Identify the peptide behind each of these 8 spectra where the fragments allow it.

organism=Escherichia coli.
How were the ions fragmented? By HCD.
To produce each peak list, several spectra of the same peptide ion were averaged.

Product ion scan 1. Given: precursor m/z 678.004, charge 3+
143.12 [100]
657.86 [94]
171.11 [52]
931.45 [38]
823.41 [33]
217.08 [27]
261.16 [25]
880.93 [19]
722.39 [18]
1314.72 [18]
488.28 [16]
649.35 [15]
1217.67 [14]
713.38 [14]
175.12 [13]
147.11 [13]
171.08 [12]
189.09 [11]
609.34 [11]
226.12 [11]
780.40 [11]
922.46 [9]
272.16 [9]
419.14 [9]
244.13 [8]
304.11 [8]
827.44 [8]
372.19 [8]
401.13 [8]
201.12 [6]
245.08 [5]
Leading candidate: AVTDSDEPPVVRYDVQNK (confidence 99%)
Mods: none
Share of listed intensity explained: 89%
Organism: Escherichia coli
Interpreted peaks:
143.12 [100] a2
657.86 [94] y11++
171.11 [52] b2
931.45 [38] y16++
823.41 [33] y14++
217.08 [27] internal TD
261.16 [25] y2
880.93 [19] y15++
722.39 [18] y12++
1314.72 [18] y11
488.28 [16] y4
649.35 [15] y11-NH3++
1217.67 [14] y10
713.38 [14] y12-H2O++
175.12 [13] none
147.11 [13] y1
171.08 [12] none
189.09 [11] internal TD-CO
609.34 [11] y10++
226.12 [11] none
780.40 [11] none
922.46 [9] none
272.16 [9] b3
419.14 [9] internal TDSD
244.13 [8] y2-NH3
304.11 [8] internal TDS
827.44 [8] none
372.19 [8] y3-NH3
401.13 [8] none
201.12 [6] internal VT
245.08 [5] internal DE

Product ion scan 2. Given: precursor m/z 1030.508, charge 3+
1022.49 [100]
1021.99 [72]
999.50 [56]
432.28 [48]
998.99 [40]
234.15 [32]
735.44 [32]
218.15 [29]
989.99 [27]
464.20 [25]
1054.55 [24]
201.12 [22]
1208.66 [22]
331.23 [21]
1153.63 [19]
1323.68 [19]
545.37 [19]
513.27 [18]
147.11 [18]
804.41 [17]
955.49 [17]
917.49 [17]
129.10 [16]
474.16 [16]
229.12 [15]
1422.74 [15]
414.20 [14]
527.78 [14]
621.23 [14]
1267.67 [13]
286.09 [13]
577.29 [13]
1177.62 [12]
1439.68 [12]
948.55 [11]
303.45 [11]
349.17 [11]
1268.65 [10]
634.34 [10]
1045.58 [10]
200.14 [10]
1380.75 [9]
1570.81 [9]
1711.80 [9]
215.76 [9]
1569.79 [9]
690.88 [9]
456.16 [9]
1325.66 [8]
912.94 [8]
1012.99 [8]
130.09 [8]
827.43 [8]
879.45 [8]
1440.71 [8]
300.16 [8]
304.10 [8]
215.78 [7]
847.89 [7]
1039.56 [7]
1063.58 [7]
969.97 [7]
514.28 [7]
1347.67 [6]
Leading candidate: DIANVKGEQVVNIGSQDM[+15.9949]N[+0.9840]DDVWLTLAK (confidence 95%)
Mods: oxidation on M18 and deamidation on N19
Share of listed intensity explained: 35%
Interpreted peaks:
1022.49 [100] none
1021.99 [72] none
999.50 [56] none
432.28 [48] y4
998.99 [40] none
234.15 [32] none
735.44 [32] none
218.15 [29] y2
989.99 [27] none
464.20 [25] none
1054.55 [24] b10
201.12 [22] a2
1208.66 [22] none
331.23 [21] y3
1153.63 [19] b11
1323.68 [19] none
545.37 [19] y5
513.27 [18] b5
147.11 [18] y1
804.41 [17] none
955.49 [17] b9
917.49 [17] none
129.10 [16] y1-H2O
474.16 [16] none
229.12 [15] b2
1422.74 [15] none
414.20 [14] b4
527.78 [14] b10++
621.23 [14] none
1267.67 [13] b12
286.09 [13] none
577.29 [13] none
1177.62 [12] none
1439.68 [12] none
948.55 [11] none
303.45 [11] none
349.17 [11] none
1268.65 [10] b12 M+1
634.34 [10] b12++
1045.58 [10] none
200.14 [10] y2-H2O
1380.75 [9] b13
1570.81 [9] none
1711.80 [9] none
215.76 [9] none
1569.79 [9] none
690.88 [9] b13++
456.16 [9] none
1325.66 [8] none
912.94 [8] none
1012.99 [8] none
130.09 [8] y1-NH3
827.43 [8] b8
879.45 [8] none
1440.71 [8] none
300.16 [8] b3
304.10 [8] none
215.78 [7] none
847.89 [7] none
1039.56 [7] none
1063.58 [7] none
969.97 [7] none
514.28 [7] b5 M+1
1347.67 [6] none

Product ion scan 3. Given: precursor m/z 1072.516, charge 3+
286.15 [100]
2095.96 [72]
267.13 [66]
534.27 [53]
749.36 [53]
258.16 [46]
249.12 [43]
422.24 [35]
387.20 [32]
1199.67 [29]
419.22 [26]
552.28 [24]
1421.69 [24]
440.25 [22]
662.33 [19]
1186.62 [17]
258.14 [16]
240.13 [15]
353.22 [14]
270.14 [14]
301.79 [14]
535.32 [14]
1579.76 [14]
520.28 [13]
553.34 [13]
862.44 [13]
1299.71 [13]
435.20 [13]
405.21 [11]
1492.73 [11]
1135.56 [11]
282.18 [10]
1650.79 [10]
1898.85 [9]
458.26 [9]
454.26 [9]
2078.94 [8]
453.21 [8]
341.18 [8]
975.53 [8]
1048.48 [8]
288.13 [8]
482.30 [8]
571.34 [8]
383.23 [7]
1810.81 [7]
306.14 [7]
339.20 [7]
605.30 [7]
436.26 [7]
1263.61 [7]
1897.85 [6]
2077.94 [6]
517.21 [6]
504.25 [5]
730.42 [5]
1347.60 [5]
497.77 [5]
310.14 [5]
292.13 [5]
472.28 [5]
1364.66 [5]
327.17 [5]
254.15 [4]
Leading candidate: AYAM[+15.9949]DFINKMDN[+0.9840]GLDTVIGENGVLLSGGQR (confidence 45%); alternatively AYAM[+15.9949]DFIN[+0.9840]KMDNGLDTVIGENGVLLSGGQR (confidence 5%); alternatively AYAMDFIN[+0.9840]KM[+15.9949]DNGLDTVIGENGVLLSGGQR (confidence 5%)
Interpreted peaks, taking the likeliest candidate:
286.15 [100] none
2095.96 [72] none
267.13 [66] none
534.27 [53] none
749.36 [53] none
258.16 [46] none
249.12 [43] none
422.24 [35] none
387.20 [32] none
1199.67 [29] none
419.22 [26] none
552.28 [24] none
1421.69 [24] none
440.25 [22] none
662.33 [19] none
1186.62 [17] y12
258.14 [16] none
240.13 [15] none
353.22 [14] none
270.14 [14] none
301.79 [14] none
535.32 [14] none
1579.76 [14] none
520.28 [13] none
553.34 [13] none
862.44 [13] none
1299.71 [13] y13
435.20 [13] none
405.21 [11] none
1492.73 [11] none
1135.56 [11] none
282.18 [10] none
1650.79 [10] none
1898.85 [9] none
458.26 [9] none
454.26 [9] none
2078.94 [8] none
453.21 [8] none
341.18 [8] none
975.53 [8] none
1048.48 [8] none
288.13 [8] b3-H2O
482.30 [8] none
571.34 [8] none
383.23 [7] none
1810.81 [7] none
306.14 [7] b3
339.20 [7] none
605.30 [7] none
436.26 [7] none
1263.61 [7] none
1897.85 [6] none
2077.94 [6] none
517.21 [6] none
504.25 [5] y5
730.42 [5] y7
1347.60 [5] none
497.77 [5] none
310.14 [5] none
292.13 [5] none
472.28 [5] none
1364.66 [5] none
327.17 [5] none
254.15 [4] none

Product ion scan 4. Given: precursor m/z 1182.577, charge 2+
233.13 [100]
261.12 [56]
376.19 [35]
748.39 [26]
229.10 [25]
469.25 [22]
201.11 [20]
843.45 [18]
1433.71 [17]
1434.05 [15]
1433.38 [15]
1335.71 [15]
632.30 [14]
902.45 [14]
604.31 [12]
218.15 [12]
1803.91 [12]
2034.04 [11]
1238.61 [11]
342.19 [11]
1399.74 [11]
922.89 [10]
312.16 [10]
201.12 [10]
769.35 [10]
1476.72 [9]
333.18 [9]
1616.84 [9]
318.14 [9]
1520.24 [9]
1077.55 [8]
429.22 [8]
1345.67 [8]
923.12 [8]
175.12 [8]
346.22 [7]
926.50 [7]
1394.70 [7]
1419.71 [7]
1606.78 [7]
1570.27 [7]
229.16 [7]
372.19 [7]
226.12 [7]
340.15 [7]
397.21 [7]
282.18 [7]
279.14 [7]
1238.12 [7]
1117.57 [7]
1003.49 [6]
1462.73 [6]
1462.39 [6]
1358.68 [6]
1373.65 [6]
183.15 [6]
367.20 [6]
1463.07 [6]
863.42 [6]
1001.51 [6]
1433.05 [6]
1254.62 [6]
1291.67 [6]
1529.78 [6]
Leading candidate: AYVTMFQEFGITLDPEEVFK (confidence 60%)
Interpreted peaks:
233.13 [100] none
261.12 [56] none
376.19 [35] none
748.39 [26] y6
229.10 [25] none
469.25 [22] none
201.11 [20] none
843.45 [18] none
1433.71 [17] none
1434.05 [15] none
1433.38 [15] none
1335.71 [15] none
632.30 [14] none
902.45 [14] none
604.31 [12] none
218.15 [12] none
1803.91 [12] none
2034.04 [11] none
1238.61 [11] none
342.19 [11] none
1399.74 [11] none
922.89 [10] none
312.16 [10] none
201.12 [10] none
769.35 [10] none
1476.72 [9] none
333.18 [9] none
1616.84 [9] none
318.14 [9] none
1520.24 [9] none
1077.55 [8] y9
429.22 [8] none
1345.67 [8] none
923.12 [8] none
175.12 [8] none
346.22 [7] none
926.50 [7] none
1394.70 [7] y12
1419.71 [7] none
1606.78 [7] none
1570.27 [7] none
229.16 [7] none
372.19 [7] none
226.12 [7] none
340.15 [7] none
397.21 [7] none
282.18 [7] none
279.14 [7] none
1238.12 [7] none
1117.57 [7] none
1003.49 [6] none
1462.73 [6] none
1462.39 [6] none
1358.68 [6] none
1373.65 [6] none
183.15 [6] none
367.20 [6] none
1463.07 [6] none
863.42 [6] y7
1001.51 [6] none
1433.05 [6] none
1254.62 [6] none
1291.67 [6] none
1529.78 [6] none

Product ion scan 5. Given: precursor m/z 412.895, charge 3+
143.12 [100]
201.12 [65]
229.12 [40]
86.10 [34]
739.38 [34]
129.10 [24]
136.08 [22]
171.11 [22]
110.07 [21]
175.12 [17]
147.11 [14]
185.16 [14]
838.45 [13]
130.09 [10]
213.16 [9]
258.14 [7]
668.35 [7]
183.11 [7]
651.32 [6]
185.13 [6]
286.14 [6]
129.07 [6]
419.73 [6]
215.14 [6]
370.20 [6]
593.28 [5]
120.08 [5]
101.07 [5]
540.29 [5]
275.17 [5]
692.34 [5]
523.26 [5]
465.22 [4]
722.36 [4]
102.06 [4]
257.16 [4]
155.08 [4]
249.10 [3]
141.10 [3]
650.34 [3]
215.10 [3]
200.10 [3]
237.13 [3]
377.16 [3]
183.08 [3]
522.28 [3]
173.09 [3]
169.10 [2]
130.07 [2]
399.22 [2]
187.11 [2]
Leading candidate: AVDLVAQQHQK (confidence 99%)
Mods: none
Share of listed intensity explained: 81%
Organism: Escherichia coli
Interpreted peaks:
143.12 [100] a2
201.12 [65] internal DL-CO
229.12 [40] internal DL
86.10 [34] L/I immonium
739.38 [34] y6
129.10 [24] y1-H2O
136.08 [22] none
171.11 [22] b2
110.07 [21] H immonium
175.12 [17] none
147.11 [14] y1
185.16 [14] internal LV-CO
838.45 [13] y7
130.09 [10] y1-NH3
213.16 [9] internal LV
258.14 [7] a3
668.35 [7] y5
183.11 [7] none
651.32 [6] y5-NH3
185.13 [6] none
286.14 [6] b3
129.07 [6] none
419.73 [6] y7++
215.14 [6] none
370.20 [6] y6++
593.28 [5] none
120.08 [5] none
101.07 [5] Q immonium
540.29 [5] y4
275.17 [5] y2
692.34 [5] none
523.26 [5] y4-NH3
465.22 [4] internal AQQH
722.36 [4] y6-NH3
102.06 [4] none
257.16 [4] y2-H2O
155.08 [4] none
249.10 [3] none
141.10 [3] none
650.34 [3] none
215.10 [3] internal VD
200.10 [3] internal AQ
237.13 [3] none
377.16 [3] none
183.08 [3] none
522.28 [3] y4-H2O
173.09 [3] none
169.10 [2] none
130.07 [2] none
399.22 [2] b4
187.11 [2] internal VD-CO

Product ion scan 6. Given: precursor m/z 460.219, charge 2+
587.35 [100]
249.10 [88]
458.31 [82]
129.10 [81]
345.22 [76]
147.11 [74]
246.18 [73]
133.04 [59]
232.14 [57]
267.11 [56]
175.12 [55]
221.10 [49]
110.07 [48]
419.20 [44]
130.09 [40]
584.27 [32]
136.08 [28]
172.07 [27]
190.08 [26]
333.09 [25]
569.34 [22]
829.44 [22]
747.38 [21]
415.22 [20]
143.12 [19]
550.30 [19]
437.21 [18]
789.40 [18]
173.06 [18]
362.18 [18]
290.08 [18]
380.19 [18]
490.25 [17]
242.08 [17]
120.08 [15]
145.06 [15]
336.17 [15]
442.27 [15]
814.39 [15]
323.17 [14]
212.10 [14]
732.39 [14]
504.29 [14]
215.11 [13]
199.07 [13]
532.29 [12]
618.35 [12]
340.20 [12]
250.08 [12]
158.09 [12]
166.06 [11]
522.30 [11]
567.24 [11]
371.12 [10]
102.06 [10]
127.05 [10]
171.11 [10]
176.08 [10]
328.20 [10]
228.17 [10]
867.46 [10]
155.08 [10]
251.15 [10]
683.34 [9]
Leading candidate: DGC[+57.0215]EIIGR (confidence 99%)
Mods: carbamidomethylation on C3
Share of listed intensity explained: 33%
Interpreted peaks:
587.35 [100] y5
249.10 [88] none
458.31 [82] y4
129.10 [81] none
345.22 [76] y3
147.11 [74] none
246.18 [73] none
133.04 [59] C(cam) immonium
232.14 [57] y2
267.11 [56] none
175.12 [55] y1
221.10 [49] none
110.07 [48] none
419.20 [44] none
130.09 [40] none
584.27 [32] none
136.08 [28] none
172.07 [27] none
190.08 [26] none
333.09 [25] b3
569.34 [22] y5-H2O
829.44 [22] none
747.38 [21] y6
415.22 [20] none
143.12 [19] none
550.30 [19] none
437.21 [18] none
789.40 [18] none
173.06 [18] b2
362.18 [18] none
290.08 [18] none
380.19 [18] none
490.25 [17] none
242.08 [17] none
120.08 [15] none
145.06 [15] a2
336.17 [15] none
442.27 [15] none
814.39 [15] none
323.17 [14] none
212.10 [14] none
732.39 [14] none
504.29 [14] none
215.11 [13] y2-NH3
199.07 [13] none
532.29 [12] none
618.35 [12] none
340.20 [12] none
250.08 [12] none
158.09 [12] y1-NH3
166.06 [11] none
522.30 [11] none
567.24 [11] none
371.12 [10] none
102.06 [10] E immonium
127.05 [10] none
171.11 [10] none
176.08 [10] none
328.20 [10] y3-NH3
228.17 [10] none
867.46 [10] none
155.08 [10] none
251.15 [10] none
683.34 [9] none

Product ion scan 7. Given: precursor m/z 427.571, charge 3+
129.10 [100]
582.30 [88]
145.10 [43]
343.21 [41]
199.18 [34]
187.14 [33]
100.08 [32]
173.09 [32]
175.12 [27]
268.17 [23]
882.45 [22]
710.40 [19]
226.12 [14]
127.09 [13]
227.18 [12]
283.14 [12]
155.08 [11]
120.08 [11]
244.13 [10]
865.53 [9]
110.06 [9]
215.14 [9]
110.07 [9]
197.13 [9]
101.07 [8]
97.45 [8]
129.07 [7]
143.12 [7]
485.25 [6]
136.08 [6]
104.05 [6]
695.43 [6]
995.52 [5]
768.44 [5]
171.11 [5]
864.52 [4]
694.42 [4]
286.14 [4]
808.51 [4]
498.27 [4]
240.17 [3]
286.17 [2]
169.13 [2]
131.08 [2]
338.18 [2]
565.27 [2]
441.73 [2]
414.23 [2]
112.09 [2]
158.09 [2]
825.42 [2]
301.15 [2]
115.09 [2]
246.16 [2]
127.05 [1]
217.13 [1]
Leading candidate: ATILGDKPFYR (confidence 99%)
Mods: none
Share of listed intensity explained: 61%
Organism: Escherichia coli
Interpreted peaks:
129.10 [100] none
582.30 [88] y4
145.10 [43] a2
343.21 [41] none
199.18 [34] internal IL-CO
187.14 [33] internal TI-CO
100.08 [32] none
173.09 [32] b2
175.12 [27] y1
268.17 [23] b3-H2O
882.45 [22] y7
710.40 [19] y5
226.12 [14] none
127.09 [13] none
227.18 [12] internal IL
283.14 [12] y4-NH3++
155.08 [11] b2-H2O
120.08 [11] F immonium
244.13 [10] internal DK
865.53 [9] none
110.06 [9] none
215.14 [9] internal TI
110.07 [9] none
197.13 [9] internal TI-H2O
101.07 [8] none
97.45 [8] none
129.07 [7] none
143.12 [7] internal LG-CO
485.25 [6] y3
136.08 [6] Y immonium
104.05 [6] none
695.43 [6] none
995.52 [5] y8
768.44 [5] none
171.11 [5] internal LG
864.52 [4] none
694.42 [4] none
286.14 [4] internal LGD
808.51 [4] none
498.27 [4] y8++
240.17 [3] none
286.17 [2] b3
169.13 [2] none
131.08 [2] none
338.18 [2] y2
565.27 [2] y4-NH3
441.73 [2] y7++
414.23 [2] internal LGDK
112.09 [2] R-NH3 immonium
158.09 [2] y1-NH3
825.42 [2] y6
301.15 [2] internal GDK
115.09 [2] none
246.16 [2] none
127.05 [1] none
217.13 [1] none

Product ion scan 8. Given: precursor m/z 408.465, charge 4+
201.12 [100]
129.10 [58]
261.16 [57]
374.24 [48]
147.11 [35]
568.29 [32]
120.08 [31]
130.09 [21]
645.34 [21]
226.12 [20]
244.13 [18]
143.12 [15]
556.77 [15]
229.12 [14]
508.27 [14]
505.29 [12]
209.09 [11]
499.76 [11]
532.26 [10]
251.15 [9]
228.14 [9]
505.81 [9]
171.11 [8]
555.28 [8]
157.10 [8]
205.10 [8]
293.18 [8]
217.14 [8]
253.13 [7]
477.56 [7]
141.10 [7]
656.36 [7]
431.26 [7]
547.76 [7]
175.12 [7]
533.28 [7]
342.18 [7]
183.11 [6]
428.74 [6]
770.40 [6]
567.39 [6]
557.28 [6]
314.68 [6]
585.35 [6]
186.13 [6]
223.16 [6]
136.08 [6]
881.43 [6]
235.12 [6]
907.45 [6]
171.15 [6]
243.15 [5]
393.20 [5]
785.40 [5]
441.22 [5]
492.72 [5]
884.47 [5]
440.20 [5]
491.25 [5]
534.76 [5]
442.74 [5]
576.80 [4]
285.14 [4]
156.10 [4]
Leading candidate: DIGKHFSVNQMINK (confidence 99%)
Mods: none
Share of listed intensity explained: 61%
Organism: Escherichia coli
Interpreted peaks:
201.12 [100] a2
129.10 [58] y1-H2O
261.16 [57] y2
374.24 [48] y3
147.11 [35] y1
568.29 [32] none
120.08 [31] F immonium
130.09 [21] y1-NH3
645.34 [21] none
226.12 [20] none
244.13 [18] y2-NH3
143.12 [15] internal IG-CO
556.77 [15] none
229.12 [14] b2
508.27 [14] none
505.29 [12] y4
209.09 [11] none
499.76 [11] b9++
532.26 [10] none
251.15 [9] none
228.14 [9] internal IN
505.81 [9] none
171.11 [8] internal IG
555.28 [8] b10-NH3++
157.10 [8] none
205.10 [8] none
293.18 [8] none
217.14 [8] none
253.13 [7] none
477.56 [7] none
141.10 [7] none
656.36 [7] none
431.26 [7] none
547.76 [7] none
175.12 [7] none
533.28 [7] b5-H2O
342.18 [7] internal VNQ
183.11 [6] none
428.74 [6] none
770.40 [6] none
567.39 [6] none
557.28 [6] none
314.68 [6] none
585.35 [6] none
186.13 [6] internal GK
223.16 [6] none
136.08 [6] none
881.43 [6] none
235.12 [6] none
907.45 [6] none
171.15 [6] none
243.15 [5] y2-H2O
393.20 [5] b7++
785.40 [5] b7
441.22 [5] none
492.72 [5] none
884.47 [5] b8
440.20 [5] none
491.25 [5] b9-NH3++
534.76 [5] none
442.74 [5] b8++
576.80 [4] none
285.14 [4] internal HF
156.10 [4] none